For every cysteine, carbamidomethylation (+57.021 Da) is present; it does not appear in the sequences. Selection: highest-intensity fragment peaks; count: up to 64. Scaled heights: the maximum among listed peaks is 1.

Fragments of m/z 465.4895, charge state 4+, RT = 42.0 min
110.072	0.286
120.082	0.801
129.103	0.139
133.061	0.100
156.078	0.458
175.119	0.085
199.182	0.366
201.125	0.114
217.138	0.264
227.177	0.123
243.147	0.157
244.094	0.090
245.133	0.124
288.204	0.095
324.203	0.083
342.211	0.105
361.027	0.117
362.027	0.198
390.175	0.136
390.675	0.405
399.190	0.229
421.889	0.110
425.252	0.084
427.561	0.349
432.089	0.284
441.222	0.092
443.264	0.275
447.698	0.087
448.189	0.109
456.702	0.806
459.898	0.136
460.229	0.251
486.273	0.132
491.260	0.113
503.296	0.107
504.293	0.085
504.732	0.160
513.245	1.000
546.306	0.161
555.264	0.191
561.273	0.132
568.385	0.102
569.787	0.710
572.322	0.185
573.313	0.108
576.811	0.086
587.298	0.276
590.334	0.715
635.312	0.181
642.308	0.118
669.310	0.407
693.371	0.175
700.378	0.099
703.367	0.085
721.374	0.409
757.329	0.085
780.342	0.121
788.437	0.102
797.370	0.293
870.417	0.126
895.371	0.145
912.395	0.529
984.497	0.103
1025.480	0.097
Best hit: NKVTFMLLDQNNREH [99%]
PTMs: none
Molecular formula: C79H127N25O25S
Theoretical neutral mass: 1857.9156 Da
Mass error: +7.2 ppm
Intensity explained: 72%
From protein: TNF receptor-associated factor 1 (TRAF1, Q13077)
Precursor neutral mass: 1857.929 Da
Residues the ladder does not order: N1-K2, V3-T4, R13-E14
Assignments:
m/z 110.072: immonium H
m/z 120.082: immonium F
m/z 156.078: y1
m/z 199.182: int. LL-CO
m/z 201.125: int. VT
m/z 217.138: int. ML-CO
m/z 227.177: int. LL
m/z 243.147: b2
m/z 244.094: int. DQ
m/z 245.133: int. ML
m/z 324.203: b3-H2O
m/z 390.675: y6-NH3++
m/z 399.190: y6++
m/z 425.252: b4-H2O
m/z 441.222: y3
m/z 443.264: b4
m/z 447.698: y7-H2O++
m/z 448.189: y7-NH3++
m/z 456.702: y7++
m/z 504.732: y8-NH3++
m/z 513.245: y8++
m/z 555.264: y4
m/z 561.273: y9-NH3++
m/z 569.787: y9++
m/z 572.322: b5-H2O
m/z 590.334: b5
m/z 635.312: y10++
m/z 669.310: y5
m/z 703.367: b6-H2O
m/z 721.374: b6
m/z 780.342: y6-NH3
m/z 797.370: y6
m/z 895.371: y7-NH3
m/z 912.395: y7
m/z 1025.480: y8

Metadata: The sample comes from Homo sapiens. Fragmentation was done with HCD.